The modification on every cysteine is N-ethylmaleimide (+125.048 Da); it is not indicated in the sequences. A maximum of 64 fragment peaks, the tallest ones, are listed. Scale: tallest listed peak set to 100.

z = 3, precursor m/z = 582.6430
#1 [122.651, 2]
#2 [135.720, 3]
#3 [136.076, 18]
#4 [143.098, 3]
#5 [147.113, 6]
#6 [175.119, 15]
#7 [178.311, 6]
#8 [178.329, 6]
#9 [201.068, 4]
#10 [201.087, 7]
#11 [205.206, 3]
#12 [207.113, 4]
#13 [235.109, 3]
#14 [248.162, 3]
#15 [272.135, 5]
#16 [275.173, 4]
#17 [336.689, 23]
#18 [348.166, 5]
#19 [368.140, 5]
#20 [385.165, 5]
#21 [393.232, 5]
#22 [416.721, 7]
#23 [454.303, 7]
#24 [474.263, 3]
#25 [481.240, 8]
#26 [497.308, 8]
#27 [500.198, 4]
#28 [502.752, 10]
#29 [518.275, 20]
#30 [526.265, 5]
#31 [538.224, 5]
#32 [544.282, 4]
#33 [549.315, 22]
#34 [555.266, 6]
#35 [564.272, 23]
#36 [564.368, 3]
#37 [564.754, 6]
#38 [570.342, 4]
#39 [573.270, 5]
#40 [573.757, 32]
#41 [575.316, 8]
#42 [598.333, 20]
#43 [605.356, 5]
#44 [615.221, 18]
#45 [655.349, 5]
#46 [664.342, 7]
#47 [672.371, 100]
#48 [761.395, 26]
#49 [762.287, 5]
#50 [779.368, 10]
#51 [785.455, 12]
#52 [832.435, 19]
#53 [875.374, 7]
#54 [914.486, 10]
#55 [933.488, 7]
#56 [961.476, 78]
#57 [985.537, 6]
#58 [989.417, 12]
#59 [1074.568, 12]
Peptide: SRPVSAYAELPTQAQK
How sure: confident, 99%
Competing matches: none
Mods: none
Formula: C76H124N22O25
Matched intensity: 57%
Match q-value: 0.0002
Precursor neutral mass: 1744.907 Da
Ion assignments:
Y immonium 136.076
y1 147.113
internal-AE 201.087
internal-AY-CO 207.113
internal-AY 235.109
y2 275.173
y6++ 336.689
y7++ 393.232
b8++ 416.721
b9++ 481.240
internal-PTQAQ 526.265
a6 570.342
y5 575.316
b6 598.333
y6-NH3 655.349
y6 672.371
b7 761.395
y7 785.455
b8 832.435
a9 933.488
b9 961.476
y9 985.537
b10 1074.568

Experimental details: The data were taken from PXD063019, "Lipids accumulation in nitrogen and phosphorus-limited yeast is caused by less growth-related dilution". The study covers Yarrowia lipolytica and Rhodotorula toruloides. The sample: strain: IFO0880; material: cells; method: label-free data-dependent acquisition, Orbitrap Fusion Lumos. Protease for the digest: trypsin. Which fragmentation method? HCD.